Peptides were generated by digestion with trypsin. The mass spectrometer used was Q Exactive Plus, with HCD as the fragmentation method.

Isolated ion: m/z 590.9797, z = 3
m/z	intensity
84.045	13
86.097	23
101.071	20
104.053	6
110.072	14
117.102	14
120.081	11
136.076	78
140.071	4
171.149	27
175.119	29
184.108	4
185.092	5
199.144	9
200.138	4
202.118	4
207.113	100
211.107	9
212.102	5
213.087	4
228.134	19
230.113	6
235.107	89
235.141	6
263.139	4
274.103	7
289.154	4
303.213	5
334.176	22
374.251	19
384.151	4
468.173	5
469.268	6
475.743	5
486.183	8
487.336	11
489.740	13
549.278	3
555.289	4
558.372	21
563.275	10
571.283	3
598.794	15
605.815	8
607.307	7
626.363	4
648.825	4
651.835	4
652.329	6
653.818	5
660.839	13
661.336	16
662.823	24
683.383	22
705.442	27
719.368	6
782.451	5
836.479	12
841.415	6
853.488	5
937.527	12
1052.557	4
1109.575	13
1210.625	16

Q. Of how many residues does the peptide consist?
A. 16 amino acid residues.

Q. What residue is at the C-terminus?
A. R, arginine.

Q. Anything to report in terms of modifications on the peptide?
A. None to report.

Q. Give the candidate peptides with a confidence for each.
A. AYVVQTGDTMFAIAKR
Conf.: 0.99
Alternatives: nothing close

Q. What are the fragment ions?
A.
175.119: y(1)
303.213: y(2)
374.251: y(3)
487.336: y(4)
558.372: y(5)
705.442: y(6)
836.479: y(7)
937.527: y(8)
469.268: y(8)++
1052.557: y(9)
1109.575: y(10)
555.289: y(10)++
1210.625: y(11)
605.815: y(11)++
235.107: b(2)
334.176: b(3)
719.368: b(7)
660.839: y(12)-H2O++
661.336: y(12)-NH3++
207.113: a(2)
171.149: internal VV-CO
199.144: internal VV
200.138: internal AK
202.118: internal QT-CO
212.102: internal QT-H2O
228.134: internal VQ
230.113: internal QT
263.139: internal YV
274.103: internal TGD
84.045: immonium Q-NH3
86.097: immonium L/I
101.071: immonium Q
104.053: immonium M
120.081: immonium F
136.076: immonium Y